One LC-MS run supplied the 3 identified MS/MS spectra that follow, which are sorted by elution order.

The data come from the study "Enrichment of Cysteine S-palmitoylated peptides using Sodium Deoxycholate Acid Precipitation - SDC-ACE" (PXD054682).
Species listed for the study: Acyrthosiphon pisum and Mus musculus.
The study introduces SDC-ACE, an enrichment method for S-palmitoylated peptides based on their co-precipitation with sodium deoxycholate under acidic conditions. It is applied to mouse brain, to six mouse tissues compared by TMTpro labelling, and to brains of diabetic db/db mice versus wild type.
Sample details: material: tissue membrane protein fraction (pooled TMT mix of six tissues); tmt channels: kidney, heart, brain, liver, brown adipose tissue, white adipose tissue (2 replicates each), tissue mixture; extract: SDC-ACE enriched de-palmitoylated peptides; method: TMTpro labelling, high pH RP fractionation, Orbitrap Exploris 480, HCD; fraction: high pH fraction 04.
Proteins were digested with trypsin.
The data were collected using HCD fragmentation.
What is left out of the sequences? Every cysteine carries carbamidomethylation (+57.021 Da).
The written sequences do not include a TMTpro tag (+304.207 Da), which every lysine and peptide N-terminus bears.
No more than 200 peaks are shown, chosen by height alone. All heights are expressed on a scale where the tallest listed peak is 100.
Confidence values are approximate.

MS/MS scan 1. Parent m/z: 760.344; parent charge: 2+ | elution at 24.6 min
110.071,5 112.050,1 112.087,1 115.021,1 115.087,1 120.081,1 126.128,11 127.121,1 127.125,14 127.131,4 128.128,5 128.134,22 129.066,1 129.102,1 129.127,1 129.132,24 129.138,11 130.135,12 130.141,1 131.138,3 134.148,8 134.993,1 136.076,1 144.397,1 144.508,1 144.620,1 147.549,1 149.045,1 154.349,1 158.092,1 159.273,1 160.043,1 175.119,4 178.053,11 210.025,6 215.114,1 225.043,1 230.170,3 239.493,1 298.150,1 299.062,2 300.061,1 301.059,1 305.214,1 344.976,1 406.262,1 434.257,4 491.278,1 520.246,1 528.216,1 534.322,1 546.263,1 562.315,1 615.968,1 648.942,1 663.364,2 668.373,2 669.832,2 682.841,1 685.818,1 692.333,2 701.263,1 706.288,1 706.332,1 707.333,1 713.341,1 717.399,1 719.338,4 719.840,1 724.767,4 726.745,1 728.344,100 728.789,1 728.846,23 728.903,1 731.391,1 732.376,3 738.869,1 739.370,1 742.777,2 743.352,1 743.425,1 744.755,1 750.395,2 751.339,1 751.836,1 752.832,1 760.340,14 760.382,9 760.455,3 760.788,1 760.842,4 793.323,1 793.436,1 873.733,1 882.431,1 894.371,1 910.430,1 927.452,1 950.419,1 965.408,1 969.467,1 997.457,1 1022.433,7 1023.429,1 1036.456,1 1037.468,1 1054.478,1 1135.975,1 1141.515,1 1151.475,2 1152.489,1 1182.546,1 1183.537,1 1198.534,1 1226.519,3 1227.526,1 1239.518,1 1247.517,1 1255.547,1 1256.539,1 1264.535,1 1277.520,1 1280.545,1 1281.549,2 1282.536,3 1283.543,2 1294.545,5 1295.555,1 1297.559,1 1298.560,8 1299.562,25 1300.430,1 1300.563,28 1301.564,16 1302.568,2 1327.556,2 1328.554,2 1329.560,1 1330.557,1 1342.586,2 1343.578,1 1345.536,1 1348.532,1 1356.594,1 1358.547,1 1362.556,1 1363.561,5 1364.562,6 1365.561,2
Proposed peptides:
1) EGATSCSGSGM(ox)R (good)
Share of listed intensity explained: 57%
Neutral mass: 1518.673 Da
Peak identities:
| m/z | ion |
|---|---|
| 112.087 | imm. R-17 |
| 126.128 | reporter ion |
| 127.121 | reporter ion |
| 127.125 | reporter ion |
| 127.131 | reporter ion |
| 128.128 | reporter ion |
| 128.134 | reporter ion |
| 129.127 | reporter ion |
| 129.132 | reporter ion |
| 129.138 | reporter ion |
| 130.135 | reporter ion |
| 130.141 | reporter ion |
| 131.138 | reporter ion |
| 134.148 | reporter ion |
| 158.092 | y1-17 |
| 175.119 | y1 |
| 305.214 | cleaved tag |
| 406.262 | a1 |
| 434.257 | b1 |
| 491.278 | b2 |
| 534.322 | a3 |
| 546.263 | y6-64 |
| 562.315 | b3 |
| 663.364 | b4 |
| 728.344 | precursor-64^2 |
| 728.846 | precursor-64^2+i |
| 750.395 | b5 |
| 751.339 | precursor-18^2 |
| 751.836 | precursor-18^2+i |
| 760.340 | precursor^2 |
| 793.323 | y8-64 |
| 882.431 | a6 |
| 894.371 | y9-64 |
| 910.430 | b6 |
| 965.408 | y10-64 |
| 969.467 | a7 |
| 997.457 | b7 |
| 1022.433 | y11-64 |
| 1023.429 | y11-64+i |
| 1054.478 | b8 |
| 1141.515 | b9 |
| 1198.534 | b10 |
| 1327.556 | b11-18 |
| 1328.554 | b11-18+i |
| 1329.560 | b11-18+2i |
| 1330.557 | b11-18+3i |

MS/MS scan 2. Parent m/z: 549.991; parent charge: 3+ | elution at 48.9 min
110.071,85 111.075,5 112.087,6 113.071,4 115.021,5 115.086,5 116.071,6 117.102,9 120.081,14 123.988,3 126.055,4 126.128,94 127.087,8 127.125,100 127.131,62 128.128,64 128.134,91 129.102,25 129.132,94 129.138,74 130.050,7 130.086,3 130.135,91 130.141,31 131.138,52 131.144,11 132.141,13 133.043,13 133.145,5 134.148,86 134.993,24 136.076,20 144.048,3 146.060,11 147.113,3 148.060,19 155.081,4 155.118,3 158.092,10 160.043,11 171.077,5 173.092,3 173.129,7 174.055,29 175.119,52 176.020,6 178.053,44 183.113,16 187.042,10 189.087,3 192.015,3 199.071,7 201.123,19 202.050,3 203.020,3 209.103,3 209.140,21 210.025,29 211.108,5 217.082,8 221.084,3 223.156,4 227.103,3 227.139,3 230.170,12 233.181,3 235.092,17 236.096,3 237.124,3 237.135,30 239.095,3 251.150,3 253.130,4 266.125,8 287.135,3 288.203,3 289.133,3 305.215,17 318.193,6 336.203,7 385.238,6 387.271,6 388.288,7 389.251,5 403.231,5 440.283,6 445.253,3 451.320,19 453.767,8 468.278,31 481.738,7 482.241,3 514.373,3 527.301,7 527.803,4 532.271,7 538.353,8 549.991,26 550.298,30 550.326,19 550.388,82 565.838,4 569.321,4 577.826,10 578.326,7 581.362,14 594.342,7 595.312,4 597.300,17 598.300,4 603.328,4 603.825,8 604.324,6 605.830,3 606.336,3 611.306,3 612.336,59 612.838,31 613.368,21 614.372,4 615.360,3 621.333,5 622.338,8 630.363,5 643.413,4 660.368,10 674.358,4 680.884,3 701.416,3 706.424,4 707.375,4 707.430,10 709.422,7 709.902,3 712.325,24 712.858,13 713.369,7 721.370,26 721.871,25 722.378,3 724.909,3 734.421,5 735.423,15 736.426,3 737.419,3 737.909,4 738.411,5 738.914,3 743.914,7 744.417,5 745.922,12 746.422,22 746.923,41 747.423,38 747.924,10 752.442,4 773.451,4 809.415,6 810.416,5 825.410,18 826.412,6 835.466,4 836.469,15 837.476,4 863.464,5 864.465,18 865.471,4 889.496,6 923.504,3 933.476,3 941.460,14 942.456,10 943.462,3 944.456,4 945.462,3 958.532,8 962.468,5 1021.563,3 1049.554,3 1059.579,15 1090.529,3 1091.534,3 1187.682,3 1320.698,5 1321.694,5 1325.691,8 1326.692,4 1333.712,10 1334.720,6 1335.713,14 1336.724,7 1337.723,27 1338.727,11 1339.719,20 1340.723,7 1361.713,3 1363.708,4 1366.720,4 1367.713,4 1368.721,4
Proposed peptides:
1) YTEKETLR (good)
Share of listed intensity explained: 39%
Neutral mass: 1646.951 Da
Peak identities:
| m/z | ion |
|---|---|
| 112.087 | imm. R-17 |
| 126.128 | reporter ion |
| 127.125 | reporter ion |
| 127.131 | reporter ion |
| 128.128 | reporter ion |
| 128.134 | reporter ion |
| 129.132 | reporter ion |
| 129.138 | reporter ion |
| 130.135 | reporter ion |
| 130.141 | reporter ion |
| 131.138 | reporter ion |
| 131.144 | reporter ion |
| 132.141 | reporter ion |
| 133.145 | reporter ion |
| 134.148 | reporter ion |
| 136.076 | imm. Y |
| 158.092 | y1-17 |
| 175.119 | y1 |
| 288.203 | y2 |
| 305.215 | cleaved tag |
| 389.251 | y3 |
| 440.283 | a1 |
| 468.278 | b1 |
| 549.991 | precursor^3 |
| 550.326 | precursor^3+i |
| 565.838 | b4^2 |
| 569.321 | b2 |
| 630.363 | b5^2 |
| 680.884 | b6^2 |
| 737.419 | b7^2 |

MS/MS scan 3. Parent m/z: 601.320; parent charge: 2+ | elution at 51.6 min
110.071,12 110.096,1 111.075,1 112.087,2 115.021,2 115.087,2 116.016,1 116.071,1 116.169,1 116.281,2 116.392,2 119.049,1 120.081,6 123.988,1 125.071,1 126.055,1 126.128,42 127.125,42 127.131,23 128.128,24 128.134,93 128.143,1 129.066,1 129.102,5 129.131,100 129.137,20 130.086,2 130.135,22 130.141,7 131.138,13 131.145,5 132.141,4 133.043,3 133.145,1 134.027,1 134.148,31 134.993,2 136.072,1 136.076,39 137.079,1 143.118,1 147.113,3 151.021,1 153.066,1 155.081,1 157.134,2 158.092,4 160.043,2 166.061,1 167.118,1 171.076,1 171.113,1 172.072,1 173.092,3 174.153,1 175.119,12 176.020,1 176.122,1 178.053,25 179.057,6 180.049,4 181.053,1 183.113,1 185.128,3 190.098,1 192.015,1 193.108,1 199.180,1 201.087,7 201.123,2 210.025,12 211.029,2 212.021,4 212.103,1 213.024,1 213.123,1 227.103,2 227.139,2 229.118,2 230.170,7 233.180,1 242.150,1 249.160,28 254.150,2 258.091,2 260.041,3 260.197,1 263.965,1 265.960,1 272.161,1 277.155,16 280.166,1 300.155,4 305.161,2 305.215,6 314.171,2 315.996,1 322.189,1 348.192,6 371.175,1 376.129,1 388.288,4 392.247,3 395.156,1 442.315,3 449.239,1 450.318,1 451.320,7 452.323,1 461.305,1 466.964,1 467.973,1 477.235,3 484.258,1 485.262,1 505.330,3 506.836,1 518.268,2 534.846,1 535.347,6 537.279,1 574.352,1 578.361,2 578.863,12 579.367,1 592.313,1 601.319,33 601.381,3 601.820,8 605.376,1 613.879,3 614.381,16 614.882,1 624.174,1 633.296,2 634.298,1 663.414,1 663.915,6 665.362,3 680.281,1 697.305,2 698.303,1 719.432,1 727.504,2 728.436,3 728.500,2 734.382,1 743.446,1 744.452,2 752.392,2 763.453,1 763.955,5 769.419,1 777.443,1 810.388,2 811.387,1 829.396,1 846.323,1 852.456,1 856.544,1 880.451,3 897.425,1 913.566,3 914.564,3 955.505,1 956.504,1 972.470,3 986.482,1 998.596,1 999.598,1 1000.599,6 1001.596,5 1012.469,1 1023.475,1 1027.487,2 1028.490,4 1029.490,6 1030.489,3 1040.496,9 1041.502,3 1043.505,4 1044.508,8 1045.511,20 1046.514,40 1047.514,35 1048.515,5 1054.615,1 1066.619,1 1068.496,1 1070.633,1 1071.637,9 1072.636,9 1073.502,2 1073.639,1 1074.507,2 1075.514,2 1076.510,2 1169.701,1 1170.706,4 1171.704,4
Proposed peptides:
1) SICSQFR (good)
Share of listed intensity explained: 48%
Neutral mass: 1200.625 Da
Peak identities:
| m/z | ion |
|---|---|
| 112.087 | imm. R-17 |
| 120.081 | imm. F |
| 126.128 | reporter ion |
| 127.125 | reporter ion |
| 127.131 | reporter ion |
| 128.128 | reporter ion |
| 128.134 | reporter ion |
| 128.143 | reporter ion |
| 129.131 | reporter ion |
| 129.137 | reporter ion |
| 130.135 | reporter ion |
| 130.141 | reporter ion |
| 131.138 | reporter ion |
| 131.145 | reporter ion |
| 132.141 | reporter ion |
| 133.043 | imm. C(cam) |
| 133.145 | reporter ion |
| 134.148 | reporter ion |
| 158.092 | y1-17 |
| 175.119 | y1 |
| 176.122 | y1+i |
| 305.161 | y2-17 |
| 305.215 | cleaved tag |
| 322.189 | y2 |
| 392.247 | b1 |
| 505.330 | b2 |
| 537.279 | y4 |
| 592.313 | precursor-18^2 |
| 601.319 | precursor^2 |
| 601.820 | precursor^2+i |
| 665.362 | b3 |
| 680.281 | y5-17 |
| 697.305 | y5 |
| 698.303 | y5+i |
| 734.382 | b4-18 |
| 752.392 | b4 |
| 810.388 | y6 |
| 811.387 | y6+i |
| 852.456 | a5 |
| 880.451 | b5 |